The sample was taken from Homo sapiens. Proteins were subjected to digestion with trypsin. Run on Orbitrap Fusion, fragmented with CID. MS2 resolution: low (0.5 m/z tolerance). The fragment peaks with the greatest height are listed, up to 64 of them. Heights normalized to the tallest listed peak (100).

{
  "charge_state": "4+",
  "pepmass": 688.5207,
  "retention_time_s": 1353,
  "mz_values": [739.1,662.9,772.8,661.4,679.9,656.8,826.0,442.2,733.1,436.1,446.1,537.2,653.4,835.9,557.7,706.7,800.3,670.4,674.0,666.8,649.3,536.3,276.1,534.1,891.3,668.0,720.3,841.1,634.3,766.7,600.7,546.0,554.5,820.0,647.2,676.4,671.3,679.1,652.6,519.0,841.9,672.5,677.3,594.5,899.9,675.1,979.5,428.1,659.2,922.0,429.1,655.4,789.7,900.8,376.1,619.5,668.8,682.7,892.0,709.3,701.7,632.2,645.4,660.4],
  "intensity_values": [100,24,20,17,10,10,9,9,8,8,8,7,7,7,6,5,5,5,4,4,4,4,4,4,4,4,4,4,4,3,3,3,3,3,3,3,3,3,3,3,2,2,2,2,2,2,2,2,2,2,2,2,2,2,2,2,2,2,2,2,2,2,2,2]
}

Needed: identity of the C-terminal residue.
K, lysine.

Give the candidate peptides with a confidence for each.
C(cam)DC(cam)TPC(cam)GTEAC(cam)DPHSGHC(cam)LC(cam)K(tmt)
Reliability: 99%

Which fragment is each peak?
276.1 = b2; 436.1 = b3; 536.3 = y2; 537.2 = b4; 634.3 = b5; 656.8 = b11²⁺; 662.9 = y9²⁺; 720.3 = y10²⁺; 739.1 = y17³⁺; 772.8 = y18³⁺; 800.3 = y11²⁺; 826.0 = y19³⁺; 835.9 = y12²⁺; 979.5 = y15²⁺

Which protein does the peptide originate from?
Laminin subunit alpha-5 (LAMA5, O15230), residues 2023 to 2043.

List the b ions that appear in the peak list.
b2, b3, b4, b5 and b11.